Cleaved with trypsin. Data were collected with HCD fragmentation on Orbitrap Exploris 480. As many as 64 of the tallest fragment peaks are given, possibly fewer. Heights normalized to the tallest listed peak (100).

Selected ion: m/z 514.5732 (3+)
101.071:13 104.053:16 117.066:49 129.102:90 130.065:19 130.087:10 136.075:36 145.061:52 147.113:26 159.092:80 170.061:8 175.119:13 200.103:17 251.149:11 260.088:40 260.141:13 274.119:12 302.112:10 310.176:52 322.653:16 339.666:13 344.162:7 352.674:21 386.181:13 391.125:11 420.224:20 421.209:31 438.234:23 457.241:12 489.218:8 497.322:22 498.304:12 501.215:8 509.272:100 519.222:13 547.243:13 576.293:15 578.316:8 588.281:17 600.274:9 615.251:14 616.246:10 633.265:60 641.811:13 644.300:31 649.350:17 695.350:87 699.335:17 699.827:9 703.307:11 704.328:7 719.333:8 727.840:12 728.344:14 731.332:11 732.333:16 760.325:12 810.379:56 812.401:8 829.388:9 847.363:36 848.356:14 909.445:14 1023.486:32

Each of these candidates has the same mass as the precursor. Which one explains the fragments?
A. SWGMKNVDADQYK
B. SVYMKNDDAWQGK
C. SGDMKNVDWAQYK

C

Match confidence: 0.99
What each peak is: 101.071 (imm. Q), 104.053 (imm. M), 117.066 (a2), 129.102 (y1-H2O), 130.087 (y1-NH3), 136.075 (imm. Y), 145.061 (b2), 147.113 (y1), 159.092 (imm. W), 200.103 (internal AQ), 260.088 (b3), 260.141 (internal MK), 274.119 (internal DW-CO), 302.112 (internal DW), 310.176 (y2), 339.666 (y5-NH3++), 386.181 (internal WAQ), 391.125 (b4), 420.224 (y3-H2O), 421.209 (y3-NH3), 438.234 (y3), 457.241 (internal KNVD), 501.215 (b5-H2O), 509.272 (y4), 519.222 (b5), 576.293 (y9++), 615.251 (b6-H2O), 633.265 (b6), 641.811 (y10++), 695.350 (y5), 699.335 (y11++), 719.333 (y12-NH3++), 727.840 (y12++), 728.344 (y12++ M+1), 732.333 (b7), 810.379 (y6), 847.363 (b8), 909.445 (y7), 1023.486 (y8)